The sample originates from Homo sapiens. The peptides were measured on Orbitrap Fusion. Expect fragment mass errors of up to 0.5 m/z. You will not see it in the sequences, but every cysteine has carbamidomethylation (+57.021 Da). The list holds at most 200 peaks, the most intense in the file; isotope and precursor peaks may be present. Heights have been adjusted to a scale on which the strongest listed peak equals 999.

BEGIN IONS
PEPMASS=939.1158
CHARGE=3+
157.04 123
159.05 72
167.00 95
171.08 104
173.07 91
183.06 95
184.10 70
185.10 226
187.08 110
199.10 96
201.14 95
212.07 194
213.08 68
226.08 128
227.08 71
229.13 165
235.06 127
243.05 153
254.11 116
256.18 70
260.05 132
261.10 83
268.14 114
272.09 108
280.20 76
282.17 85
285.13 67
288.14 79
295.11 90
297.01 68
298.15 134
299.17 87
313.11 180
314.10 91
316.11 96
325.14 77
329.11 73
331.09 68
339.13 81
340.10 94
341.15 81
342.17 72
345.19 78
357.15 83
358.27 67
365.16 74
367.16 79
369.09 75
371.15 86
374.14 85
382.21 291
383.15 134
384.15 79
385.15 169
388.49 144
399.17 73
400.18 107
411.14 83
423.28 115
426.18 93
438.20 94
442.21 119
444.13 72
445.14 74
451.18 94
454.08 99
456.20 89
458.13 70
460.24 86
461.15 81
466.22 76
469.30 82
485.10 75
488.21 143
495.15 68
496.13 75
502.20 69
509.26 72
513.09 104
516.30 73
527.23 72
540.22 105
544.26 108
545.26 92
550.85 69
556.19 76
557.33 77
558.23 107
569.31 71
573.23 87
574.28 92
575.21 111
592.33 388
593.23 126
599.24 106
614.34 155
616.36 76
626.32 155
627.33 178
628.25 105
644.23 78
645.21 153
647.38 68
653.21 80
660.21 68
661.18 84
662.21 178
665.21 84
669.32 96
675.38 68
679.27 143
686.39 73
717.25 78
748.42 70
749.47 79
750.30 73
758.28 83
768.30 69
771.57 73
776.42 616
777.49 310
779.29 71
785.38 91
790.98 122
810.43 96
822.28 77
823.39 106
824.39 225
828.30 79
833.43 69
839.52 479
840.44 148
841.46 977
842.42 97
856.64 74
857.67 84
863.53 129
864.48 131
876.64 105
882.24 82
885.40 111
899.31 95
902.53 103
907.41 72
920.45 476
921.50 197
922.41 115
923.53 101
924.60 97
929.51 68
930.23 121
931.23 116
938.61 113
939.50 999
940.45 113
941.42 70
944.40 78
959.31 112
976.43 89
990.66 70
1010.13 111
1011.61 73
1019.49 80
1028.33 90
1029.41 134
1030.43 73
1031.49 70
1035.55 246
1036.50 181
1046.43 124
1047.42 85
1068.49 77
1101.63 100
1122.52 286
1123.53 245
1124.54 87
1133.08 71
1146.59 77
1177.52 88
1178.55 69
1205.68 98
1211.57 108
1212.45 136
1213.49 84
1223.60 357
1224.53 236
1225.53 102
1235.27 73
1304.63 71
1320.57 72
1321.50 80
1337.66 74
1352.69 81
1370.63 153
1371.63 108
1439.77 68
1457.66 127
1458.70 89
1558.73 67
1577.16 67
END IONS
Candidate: MQNNSSPSISPNTSFTSDGSPSPLGGIK(+8.01), probability 0.99
Modified residues: a heavy SILAC label on K28 | Elemental formula: C111[13C]6H187N31[15N]2O45S | Bonds covered: 20 of 27 | Organism: Homo sapiens | Neutral mass: 2814.326 Da
Matched peaks: b2-NH3 243.05, b2 260.05, y2 268.14, y3 325.14, y4-NH3 365.16, b3 374.14, y4 382.21, b4 488.21, b5 575.21, y6 592.33, y6 13C 593.23, b6-H2O 644.23, b6-NH3 645.21, b6 662.21, y8 776.42, y8 13C 777.49, b8-H2O 828.30, y9 863.53, y18²⁺ 885.40, y10 920.45, y10 13C 921.50, b9 959.31, b10-NH3 or y21²⁺ 1029.41, y11 1035.55, y11 13C 1036.50, b10 1046.43, b10 13C 1047.42, y12 1122.52, y12 13C 1123.53, y13 1223.60, y13 13C 1224.53, y14 1370.63, y14 13C 1371.63, y15 1457.66, y15 13C 1458.70, y16 1558.73